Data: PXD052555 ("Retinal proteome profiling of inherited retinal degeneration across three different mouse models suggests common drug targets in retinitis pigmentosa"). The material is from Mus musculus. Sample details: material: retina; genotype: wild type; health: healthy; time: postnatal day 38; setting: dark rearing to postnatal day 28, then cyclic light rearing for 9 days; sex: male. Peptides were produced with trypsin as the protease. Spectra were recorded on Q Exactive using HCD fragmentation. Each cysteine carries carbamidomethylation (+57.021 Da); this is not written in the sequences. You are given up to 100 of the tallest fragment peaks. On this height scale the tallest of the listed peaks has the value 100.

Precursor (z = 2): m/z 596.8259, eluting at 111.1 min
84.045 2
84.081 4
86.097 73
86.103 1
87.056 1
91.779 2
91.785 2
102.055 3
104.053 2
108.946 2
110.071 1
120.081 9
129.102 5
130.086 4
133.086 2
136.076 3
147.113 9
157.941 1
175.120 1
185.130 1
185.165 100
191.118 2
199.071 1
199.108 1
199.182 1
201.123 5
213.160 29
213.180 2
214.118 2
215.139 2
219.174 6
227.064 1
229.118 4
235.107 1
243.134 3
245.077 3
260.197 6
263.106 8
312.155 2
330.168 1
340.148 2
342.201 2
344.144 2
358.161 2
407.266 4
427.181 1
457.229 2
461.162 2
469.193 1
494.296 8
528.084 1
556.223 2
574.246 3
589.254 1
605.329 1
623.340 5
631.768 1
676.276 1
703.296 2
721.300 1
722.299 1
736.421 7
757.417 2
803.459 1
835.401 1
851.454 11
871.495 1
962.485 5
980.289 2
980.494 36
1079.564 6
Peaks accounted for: {"y1": 147.11, "y2": 260.20, "y3": 407.27, "y4": 494.30, "y5": 623.34, "y6": 736.42, "y7": 851.45, "y8": 980.49, "y9": 1079.56, "b2": 213.16, "b3": 342.20, "b4": 457.23, "y1-H2O": 129.10, "y1-NH3": 130.09, "y5-H2O": 605.33, "y8-H2O": 962.49, "a2": 185.17, "internal VE-CO": 201.12, "internal LE-CO": 215.14, "internal ED-H2O": 227.06, "internal VE": 229.12, "internal SF": 235.11, "internal LE": 243.13, "internal ED": 245.08, "internal LES-H2O": 312.16, "internal LES": 330.17, "internal EDL-H2O": 340.15, "internal VED": 344.14, "internal EDL": 358.16, "immonium E-H2O": 84.05, "immonium K-NH3": 84.08, "immonium L/I": 86.10, "immonium E": 102.06, "immonium F": 120.08}
Peptide matches:
* LVEDLESFLK | 99%
Mods: none
Theoretical neutral mass: 1191.6387 Da
Explained intensity: 85%
Bond coverage: 9 of 9
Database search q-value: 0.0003
Protein: Sodium/potassium-transporting ATPase subunit beta-3 (Atp1b3, P97370)
Organism: Mus musculus
Residues the ladder does not order: none